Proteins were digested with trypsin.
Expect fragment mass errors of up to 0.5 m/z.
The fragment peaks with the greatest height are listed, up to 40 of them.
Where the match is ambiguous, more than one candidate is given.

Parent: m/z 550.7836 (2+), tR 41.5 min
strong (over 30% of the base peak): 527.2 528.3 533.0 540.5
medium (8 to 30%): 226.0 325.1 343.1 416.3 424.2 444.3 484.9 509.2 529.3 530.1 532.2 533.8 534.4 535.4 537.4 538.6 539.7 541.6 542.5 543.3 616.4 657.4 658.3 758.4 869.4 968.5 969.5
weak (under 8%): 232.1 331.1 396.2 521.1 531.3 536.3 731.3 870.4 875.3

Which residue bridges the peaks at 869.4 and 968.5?
The observed gap, 99.1, agrees with the residue mass of valine (V), 99.1.

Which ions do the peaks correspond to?
mz,ion
226.0,b2-H2O
232.1,y2
325.1,b3-H2O
331.1,y3
343.1,b3
444.3,b4
527.2,b5-H2O
528.3,b5-H2O isotope
657.4,y6
658.3,y6 isotope
758.4,y7
869.4,b8
870.4,b8 isotope
968.5,b9
969.5,b9 isotope

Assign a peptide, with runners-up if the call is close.
DQVTTPQVVN 99%

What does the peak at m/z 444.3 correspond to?
The peak at m/z 444.3 is assigned to b4, which represents the first 4 residues (DQVT), charge 1+.